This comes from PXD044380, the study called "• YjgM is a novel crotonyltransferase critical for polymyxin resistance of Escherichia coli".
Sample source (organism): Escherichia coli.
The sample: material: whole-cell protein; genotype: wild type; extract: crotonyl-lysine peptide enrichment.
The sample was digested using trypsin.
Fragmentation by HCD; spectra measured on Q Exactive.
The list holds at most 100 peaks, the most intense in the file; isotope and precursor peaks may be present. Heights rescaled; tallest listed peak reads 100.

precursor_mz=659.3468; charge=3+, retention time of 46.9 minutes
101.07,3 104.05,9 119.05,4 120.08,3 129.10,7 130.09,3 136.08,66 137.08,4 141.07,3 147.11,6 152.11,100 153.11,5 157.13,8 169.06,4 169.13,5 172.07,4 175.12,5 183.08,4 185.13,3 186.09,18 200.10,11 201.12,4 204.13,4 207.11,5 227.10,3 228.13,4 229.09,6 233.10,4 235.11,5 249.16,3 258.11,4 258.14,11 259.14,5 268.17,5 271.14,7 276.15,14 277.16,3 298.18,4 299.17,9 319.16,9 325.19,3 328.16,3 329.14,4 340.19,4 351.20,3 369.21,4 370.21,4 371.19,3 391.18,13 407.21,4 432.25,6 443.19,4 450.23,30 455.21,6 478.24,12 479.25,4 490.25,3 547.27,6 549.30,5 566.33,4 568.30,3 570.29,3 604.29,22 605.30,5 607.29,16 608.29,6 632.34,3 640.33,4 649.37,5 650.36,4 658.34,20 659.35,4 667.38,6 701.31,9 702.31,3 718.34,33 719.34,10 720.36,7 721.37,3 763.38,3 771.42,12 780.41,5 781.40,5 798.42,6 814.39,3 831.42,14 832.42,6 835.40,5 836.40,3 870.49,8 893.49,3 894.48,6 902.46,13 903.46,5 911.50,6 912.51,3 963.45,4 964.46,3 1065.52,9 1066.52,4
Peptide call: ANLAK(+68.03)TMLYAINGGVDEK - 0.99
Elemental formula: C87H142N22O28S
Theoretical neutral mass: 1975.0085 Da
Precursor error: +5.1 ppm
Share of listed intensity explained: 55%
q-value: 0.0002
From protein: Formate acetyltransferase 1 (pflB, P09373)
Precursor neutral mass: 1975.019 Da
Ion assignments: [(136.08, "imm. Y"), (718.34, "y7+"), (604.29, "y6+"), (186.09, "b2+"), (831.42, "y8+"), (276.15, "y2+"), (902.46, "y9+"), (391.18, "y3+"), (258.14, "y2-H2O+"), (719.34, "y7+ 13C"), (701.31, "y7-NH3+"), (1065.52, "y10+"), (104.05, "imm. M"), (299.17, "b3+"), (157.13, "int. LA-CO"), (129.10, "y1-H2O+"), (911.50, "b8+"), (832.42, "y8+ 13C"), (798.42, "b7+"), (147.11, "y1+"), (667.38, "b6+"), (547.27, "y5+"), (894.48, "b8-NH3+"), (229.09, "int. NGG"), (903.46, "y9+ 13C"), (780.41, "b7-H2O+"), (605.30, "y6+ 13C"), (549.30, "b5-NH3+"), (781.40, "b7-NH3+"), (268.17, "int. AK(+68.03)"), (649.37, "b6-H2O+"), (207.11, "int. YA-CO"), (235.11, "int. YA"), (137.08, "imm. Y 13C"), (370.21, "b4+"), (298.18, "int. K(+68.03)T"), (233.10, "int. TM"), (407.21, "y8-H2O++"), (369.21, "int. AK(+68.03)T"), (169.06, "b2-NH3+"), (1066.52, "y10+ 13C"), (228.13, "int. NL"), (329.14, "int. GGVD"), (566.33, "b5+"), (172.07, "int. NG"), (814.39, "y8-NH3+"), (490.25, "y4+"), (351.20, "int. AK(+68.03)T-H2O"), (185.13, "int. LA"), (328.16, "int. NGGV"), (893.49, "b8-H2O+"), (325.19, "b6-H2O++"), (249.16, "int. LY-CO"), (277.16, "int. LY"), (912.51, "b8+ 13C"), (130.09, "y1-NH3+"), (702.31, "y7-NH3+ 13C")]